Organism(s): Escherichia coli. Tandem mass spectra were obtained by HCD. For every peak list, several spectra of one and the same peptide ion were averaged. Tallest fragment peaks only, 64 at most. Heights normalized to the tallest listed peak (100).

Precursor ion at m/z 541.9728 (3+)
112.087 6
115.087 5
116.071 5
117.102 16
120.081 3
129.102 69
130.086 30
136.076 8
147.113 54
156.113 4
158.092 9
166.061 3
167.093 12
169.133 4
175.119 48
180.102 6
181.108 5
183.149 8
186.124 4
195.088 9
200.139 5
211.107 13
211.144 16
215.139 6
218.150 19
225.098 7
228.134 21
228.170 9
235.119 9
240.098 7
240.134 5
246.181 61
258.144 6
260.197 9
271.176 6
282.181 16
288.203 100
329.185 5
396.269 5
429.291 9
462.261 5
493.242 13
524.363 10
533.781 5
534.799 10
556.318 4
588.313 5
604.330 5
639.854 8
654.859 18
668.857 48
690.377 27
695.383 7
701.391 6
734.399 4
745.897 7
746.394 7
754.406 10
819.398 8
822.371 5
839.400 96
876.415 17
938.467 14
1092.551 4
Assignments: y1 +R = 175.119 | y2 +I = 288.203 | y5 +NGE = 588.313 | y6 +I = 701.391 | y9^2+ +PNR = 534.799 | b2 +VQ = 228.134 | b3 +T = 329.185 | b5 +AR = 556.318 | b8^2+ +PNR = 462.261 | b11^2+ +ING = 604.330 | b12^2+ +E = 668.857 | y1-NH3 = 158.092 | y2-NH3 = 271.176 | y11-NH3^2+ = 639.854 | y12-NH3^2+ = 690.377 | y13-NH3^2+ = 754.406 | b2-NH3 = 211.107 | a2 = 200.139 | imm. R-NH3 = 112.087
Proposed sequence: VQTARPNRINGEIR
Estimated confidence: 99%
Also possible: nothing close
Calculated mass: 1622.8965 Da
Organism: Escherichia coli
Residues the ladder does not order: V1-Q2, A4-R5, P6-R8, N10-G11